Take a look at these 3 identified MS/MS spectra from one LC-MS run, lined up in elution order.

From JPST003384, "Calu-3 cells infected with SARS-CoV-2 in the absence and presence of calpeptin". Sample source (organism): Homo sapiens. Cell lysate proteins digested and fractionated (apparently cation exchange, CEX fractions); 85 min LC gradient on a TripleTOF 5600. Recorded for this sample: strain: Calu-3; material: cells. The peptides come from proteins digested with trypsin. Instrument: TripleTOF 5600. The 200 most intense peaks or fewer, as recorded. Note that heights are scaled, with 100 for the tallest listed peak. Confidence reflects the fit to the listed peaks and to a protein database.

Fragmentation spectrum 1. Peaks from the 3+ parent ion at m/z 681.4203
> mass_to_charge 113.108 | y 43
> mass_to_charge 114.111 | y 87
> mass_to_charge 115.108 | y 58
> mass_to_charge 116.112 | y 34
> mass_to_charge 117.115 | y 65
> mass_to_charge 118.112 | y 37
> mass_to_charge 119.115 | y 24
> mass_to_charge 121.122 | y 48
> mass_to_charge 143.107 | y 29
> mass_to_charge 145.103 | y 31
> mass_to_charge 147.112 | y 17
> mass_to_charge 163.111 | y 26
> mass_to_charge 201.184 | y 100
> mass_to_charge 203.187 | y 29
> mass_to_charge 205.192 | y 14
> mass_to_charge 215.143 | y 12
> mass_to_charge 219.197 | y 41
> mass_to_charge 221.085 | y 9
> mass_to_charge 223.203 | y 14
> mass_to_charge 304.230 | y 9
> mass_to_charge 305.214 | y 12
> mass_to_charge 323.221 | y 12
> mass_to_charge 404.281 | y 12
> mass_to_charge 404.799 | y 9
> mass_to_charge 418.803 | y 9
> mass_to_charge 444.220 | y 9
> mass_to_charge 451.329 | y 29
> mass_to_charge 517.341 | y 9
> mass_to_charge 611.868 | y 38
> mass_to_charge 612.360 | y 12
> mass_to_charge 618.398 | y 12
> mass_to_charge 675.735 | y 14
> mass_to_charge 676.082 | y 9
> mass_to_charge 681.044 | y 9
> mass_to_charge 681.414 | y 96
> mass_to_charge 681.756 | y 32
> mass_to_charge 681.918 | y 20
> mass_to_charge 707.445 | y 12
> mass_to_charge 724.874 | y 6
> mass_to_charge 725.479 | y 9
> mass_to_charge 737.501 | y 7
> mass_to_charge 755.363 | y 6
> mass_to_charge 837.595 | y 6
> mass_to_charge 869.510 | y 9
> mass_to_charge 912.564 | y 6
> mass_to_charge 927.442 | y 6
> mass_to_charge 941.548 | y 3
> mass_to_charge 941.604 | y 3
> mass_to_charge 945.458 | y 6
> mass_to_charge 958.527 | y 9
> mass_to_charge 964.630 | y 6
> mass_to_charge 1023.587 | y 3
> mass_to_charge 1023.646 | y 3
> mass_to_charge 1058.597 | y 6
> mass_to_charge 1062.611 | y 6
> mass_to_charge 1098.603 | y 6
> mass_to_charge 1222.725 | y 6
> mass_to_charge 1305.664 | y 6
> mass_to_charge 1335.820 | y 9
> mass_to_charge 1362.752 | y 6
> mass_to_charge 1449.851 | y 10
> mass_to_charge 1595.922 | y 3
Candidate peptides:
- (itraq8)-K(itraq8)VQSGNINAAK(itraq8) (fairly high, 95%)
Calculated monoisotopic mass: 2041.2412 Da | Stretches of unproven order: V2-Q3, S4-N6, A9-K11
Fragment assignments: [(113.108, "reporter"), (114.111, "reporter"), (115.108, "reporter"), (116.112, "reporter"), (117.115, "reporter"), (118.112, "reporter"), (119.115, "reporter"), (121.122, "reporter"), (611.868, "b6++"), (675.735, "prec-NH3+++"), (681.414, "prec+++"), (737.501, "b1"), (964.630, "b3"), (1222.725, "b6"), (1335.820, "b7"), (1449.851, "b8")]

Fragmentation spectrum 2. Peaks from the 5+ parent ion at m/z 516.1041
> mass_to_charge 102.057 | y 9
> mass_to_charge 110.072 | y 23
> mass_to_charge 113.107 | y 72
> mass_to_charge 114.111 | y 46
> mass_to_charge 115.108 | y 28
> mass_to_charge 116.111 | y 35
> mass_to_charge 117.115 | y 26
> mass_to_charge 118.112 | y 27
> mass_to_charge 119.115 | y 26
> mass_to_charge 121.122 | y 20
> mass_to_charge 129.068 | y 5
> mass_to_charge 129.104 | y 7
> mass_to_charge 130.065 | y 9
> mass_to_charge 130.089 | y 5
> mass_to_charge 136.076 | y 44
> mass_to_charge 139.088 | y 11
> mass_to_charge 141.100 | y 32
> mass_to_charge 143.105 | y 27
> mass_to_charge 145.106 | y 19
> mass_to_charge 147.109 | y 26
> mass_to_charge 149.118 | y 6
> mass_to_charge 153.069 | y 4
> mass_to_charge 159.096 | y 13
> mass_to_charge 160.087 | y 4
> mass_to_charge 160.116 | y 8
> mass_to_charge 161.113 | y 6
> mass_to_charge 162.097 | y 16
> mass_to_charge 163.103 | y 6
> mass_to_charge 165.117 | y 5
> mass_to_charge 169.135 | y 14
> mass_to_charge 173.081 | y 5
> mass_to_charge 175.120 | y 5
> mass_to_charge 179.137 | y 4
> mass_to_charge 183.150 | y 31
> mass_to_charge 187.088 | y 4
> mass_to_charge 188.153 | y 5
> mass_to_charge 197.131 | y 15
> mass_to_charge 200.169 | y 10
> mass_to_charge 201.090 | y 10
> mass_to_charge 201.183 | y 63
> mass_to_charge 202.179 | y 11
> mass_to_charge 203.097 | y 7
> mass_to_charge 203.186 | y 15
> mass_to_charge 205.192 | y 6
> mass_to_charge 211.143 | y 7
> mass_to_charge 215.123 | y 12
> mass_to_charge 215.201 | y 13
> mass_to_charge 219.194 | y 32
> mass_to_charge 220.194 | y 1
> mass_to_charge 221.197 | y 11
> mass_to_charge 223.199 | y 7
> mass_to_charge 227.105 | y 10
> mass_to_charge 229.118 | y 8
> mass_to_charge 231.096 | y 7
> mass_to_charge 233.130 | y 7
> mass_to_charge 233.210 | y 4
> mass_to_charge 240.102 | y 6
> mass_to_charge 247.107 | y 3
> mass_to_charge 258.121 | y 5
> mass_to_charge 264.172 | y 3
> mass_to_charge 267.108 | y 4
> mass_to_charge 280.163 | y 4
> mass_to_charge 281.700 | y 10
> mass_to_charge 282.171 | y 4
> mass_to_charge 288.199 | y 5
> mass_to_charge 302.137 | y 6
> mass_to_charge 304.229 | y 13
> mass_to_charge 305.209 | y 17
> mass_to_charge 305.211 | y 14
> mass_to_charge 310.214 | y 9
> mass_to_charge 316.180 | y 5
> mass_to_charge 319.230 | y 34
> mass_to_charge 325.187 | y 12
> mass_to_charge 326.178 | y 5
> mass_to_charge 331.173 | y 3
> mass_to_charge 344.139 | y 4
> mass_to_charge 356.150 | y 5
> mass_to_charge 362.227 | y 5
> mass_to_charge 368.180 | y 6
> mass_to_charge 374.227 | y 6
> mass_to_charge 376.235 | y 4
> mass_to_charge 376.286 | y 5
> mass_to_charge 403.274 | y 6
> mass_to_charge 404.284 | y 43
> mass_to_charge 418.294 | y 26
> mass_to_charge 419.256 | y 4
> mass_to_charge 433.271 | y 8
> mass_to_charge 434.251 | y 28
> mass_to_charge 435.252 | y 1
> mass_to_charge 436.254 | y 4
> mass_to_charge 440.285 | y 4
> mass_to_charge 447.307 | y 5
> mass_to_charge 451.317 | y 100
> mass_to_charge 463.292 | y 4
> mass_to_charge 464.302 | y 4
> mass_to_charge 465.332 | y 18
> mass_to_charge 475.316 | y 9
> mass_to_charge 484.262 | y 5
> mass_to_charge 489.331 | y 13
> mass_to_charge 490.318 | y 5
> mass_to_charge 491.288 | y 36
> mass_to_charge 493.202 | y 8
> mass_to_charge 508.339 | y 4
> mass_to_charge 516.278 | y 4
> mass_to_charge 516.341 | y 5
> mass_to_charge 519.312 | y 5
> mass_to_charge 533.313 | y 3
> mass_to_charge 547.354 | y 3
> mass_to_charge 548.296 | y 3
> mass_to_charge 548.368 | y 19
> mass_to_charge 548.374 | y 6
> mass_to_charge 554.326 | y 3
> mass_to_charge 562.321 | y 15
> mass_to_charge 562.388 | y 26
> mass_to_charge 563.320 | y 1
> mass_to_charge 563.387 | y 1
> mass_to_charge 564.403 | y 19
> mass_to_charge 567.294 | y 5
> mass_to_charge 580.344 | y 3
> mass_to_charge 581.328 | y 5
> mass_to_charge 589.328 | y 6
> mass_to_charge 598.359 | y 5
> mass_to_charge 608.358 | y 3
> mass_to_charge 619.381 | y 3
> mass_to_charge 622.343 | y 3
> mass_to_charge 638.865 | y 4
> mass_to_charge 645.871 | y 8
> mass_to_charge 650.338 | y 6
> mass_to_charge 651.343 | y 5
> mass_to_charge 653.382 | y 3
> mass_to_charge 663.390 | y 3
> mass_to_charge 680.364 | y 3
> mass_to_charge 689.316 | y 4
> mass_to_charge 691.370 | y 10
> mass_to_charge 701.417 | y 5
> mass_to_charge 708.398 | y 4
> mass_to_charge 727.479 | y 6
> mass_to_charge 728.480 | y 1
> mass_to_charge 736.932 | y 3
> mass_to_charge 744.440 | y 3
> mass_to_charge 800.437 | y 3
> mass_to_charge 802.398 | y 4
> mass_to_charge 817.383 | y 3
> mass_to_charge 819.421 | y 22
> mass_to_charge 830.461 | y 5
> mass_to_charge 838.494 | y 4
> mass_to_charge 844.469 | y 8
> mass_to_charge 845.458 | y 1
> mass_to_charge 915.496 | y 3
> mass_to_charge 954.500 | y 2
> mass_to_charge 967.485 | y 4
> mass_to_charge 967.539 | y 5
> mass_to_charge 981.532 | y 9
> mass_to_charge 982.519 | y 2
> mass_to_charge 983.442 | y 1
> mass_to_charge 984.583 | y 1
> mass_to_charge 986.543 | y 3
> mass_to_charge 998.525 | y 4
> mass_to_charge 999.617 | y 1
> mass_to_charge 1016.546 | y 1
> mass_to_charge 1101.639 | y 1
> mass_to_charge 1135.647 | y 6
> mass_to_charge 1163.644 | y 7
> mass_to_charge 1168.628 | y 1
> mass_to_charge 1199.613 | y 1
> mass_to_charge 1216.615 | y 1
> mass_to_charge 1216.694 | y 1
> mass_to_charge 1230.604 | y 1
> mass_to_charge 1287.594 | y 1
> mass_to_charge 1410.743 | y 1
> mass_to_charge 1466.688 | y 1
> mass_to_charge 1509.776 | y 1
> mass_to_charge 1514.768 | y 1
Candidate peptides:
- (itraq8)-VAPEEHPILLTEAPLNPK(itraq8) (high, 99%)
Calculated monoisotopic mass: 2575.4835 Da | Stretches of unproven order: P3-E4, P7-I8, L10-N16
Fragment assignments: [(110.072, "immonium H"), (113.107, "reporter"), (114.111, "reporter"), (115.108, "reporter"), (116.111, "reporter"), (117.115, "reporter"), (118.112, "reporter"), (119.115, "reporter"), (121.122, "reporter"), (305.211, "tag ion"), (376.286, "a1"), (404.284, "b1"), (451.317, "y1"), (475.316, "b2"), (484.262, "b6++"), (548.368, "y2"), (589.328, "b8++"), (645.871, "b9++"), (701.417, "b4"), (830.461, "b5")]

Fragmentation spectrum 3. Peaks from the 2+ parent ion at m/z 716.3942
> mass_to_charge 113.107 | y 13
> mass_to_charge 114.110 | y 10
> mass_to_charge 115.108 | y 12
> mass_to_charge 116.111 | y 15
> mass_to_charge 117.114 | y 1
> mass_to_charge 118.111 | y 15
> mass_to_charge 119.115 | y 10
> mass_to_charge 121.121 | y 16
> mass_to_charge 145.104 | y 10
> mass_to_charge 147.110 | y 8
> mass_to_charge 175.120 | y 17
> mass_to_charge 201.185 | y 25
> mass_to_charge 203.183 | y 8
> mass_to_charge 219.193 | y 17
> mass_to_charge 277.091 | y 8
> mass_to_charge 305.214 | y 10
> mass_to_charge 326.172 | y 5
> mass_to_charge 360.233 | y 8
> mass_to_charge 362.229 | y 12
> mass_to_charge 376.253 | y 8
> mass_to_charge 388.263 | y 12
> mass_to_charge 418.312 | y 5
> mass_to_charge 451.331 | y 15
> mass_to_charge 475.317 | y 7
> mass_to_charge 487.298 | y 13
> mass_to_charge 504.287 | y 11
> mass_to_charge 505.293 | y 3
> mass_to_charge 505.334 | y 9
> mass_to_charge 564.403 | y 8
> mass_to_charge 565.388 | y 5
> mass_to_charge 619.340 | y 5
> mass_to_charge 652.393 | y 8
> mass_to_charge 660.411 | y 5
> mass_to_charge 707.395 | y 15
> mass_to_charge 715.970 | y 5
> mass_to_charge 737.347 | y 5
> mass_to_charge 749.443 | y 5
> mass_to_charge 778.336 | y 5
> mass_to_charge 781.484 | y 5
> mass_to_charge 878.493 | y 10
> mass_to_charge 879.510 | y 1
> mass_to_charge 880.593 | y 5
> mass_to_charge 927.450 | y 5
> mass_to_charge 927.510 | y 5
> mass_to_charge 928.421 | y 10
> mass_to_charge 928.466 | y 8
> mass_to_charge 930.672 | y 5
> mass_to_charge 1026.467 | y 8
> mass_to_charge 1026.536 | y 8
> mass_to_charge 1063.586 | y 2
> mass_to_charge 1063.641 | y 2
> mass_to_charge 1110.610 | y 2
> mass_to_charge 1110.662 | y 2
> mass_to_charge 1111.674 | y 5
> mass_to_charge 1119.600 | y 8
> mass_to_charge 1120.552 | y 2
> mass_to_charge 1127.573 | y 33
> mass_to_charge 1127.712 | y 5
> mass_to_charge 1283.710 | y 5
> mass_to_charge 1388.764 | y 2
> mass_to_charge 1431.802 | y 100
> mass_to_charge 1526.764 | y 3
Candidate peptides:
- (itraq8)-TVFFESLER (fairly high, 90%)
Calculated monoisotopic mass: 1430.7712 Da | Stretches of unproven order: F4-E5, S6-E8
Fragment assignments: [(113.107, "reporter"), (114.110, "reporter"), (115.108, "reporter"), (116.111, "reporter"), (117.114, "reporter"), (118.111, "reporter"), (119.115, "reporter"), (121.121, "reporter"), (175.120, "y1"), (305.214, "tag ion"), (504.287, "y4"), (505.293, "y4 13C"), (505.334, "b2"), (652.393, "b3"), (707.395, "prec-H2O++"), (927.450, "y7"), (1026.536, "y8"), (1110.610, "b7-H2O")]